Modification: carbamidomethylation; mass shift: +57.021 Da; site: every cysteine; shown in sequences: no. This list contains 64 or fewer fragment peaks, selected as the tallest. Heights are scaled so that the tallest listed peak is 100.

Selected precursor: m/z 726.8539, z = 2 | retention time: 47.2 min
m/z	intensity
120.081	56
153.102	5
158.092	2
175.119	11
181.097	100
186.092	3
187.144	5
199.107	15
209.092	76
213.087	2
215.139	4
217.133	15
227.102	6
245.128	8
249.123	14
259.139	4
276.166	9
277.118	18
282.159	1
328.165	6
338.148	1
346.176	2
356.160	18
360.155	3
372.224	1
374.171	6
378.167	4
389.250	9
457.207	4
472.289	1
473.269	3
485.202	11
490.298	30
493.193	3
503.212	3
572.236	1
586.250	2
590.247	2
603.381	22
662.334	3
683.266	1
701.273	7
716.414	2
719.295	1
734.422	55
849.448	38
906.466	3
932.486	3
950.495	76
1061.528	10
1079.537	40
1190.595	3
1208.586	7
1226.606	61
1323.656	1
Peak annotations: y1 175.119, y2 276.166, y3 389.250, y4 490.298, y5 603.381, y6 734.422, y7 849.448, y8 950.495, y9 1079.537, y10 1226.606, y11 1323.656, y11^2 662.334, b2 227.102, b3 374.171, b4 503.212, y1-NH3 158.092, y2-NH3 259.139, y3-NH3 372.224, y4-H2O 472.289, y4-NH3 473.269, y6-H2O 716.414, y8-H2O 932.486, y9-H2O 1061.528, y10-H2O 1208.586, b2-H2O 209.092, b3-H2O 356.160, b4-H2O 485.202, b5-H2O 586.250, b6-H2O 701.273, a2 199.107, a3 346.176, int. LT-CO 187.144, int. LT 215.139, int. PF-CO 217.133, int. PF 245.128, int. FE-CO 249.123, int. FE 277.118, int. DML 360.155, int. FET 378.167, int. FETD 493.193, int. PFETD 590.247, imm. F 120.081
Best match: (+42.01)-SPFETDMLTLTR (confidence 99%)
Modifications: acetylation on the N-terminus
Molecular formula: C63H101N15O22S
Theoretical neutral mass: 1451.6966 Da
Precursor mass error: -2.3 ppm
Species: Homo sapiens
Precursor neutral mass: 1451.693 Da

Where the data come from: The material is from Homo sapiens. The protease here was trypsin. Ion dissociation was performed by HCD.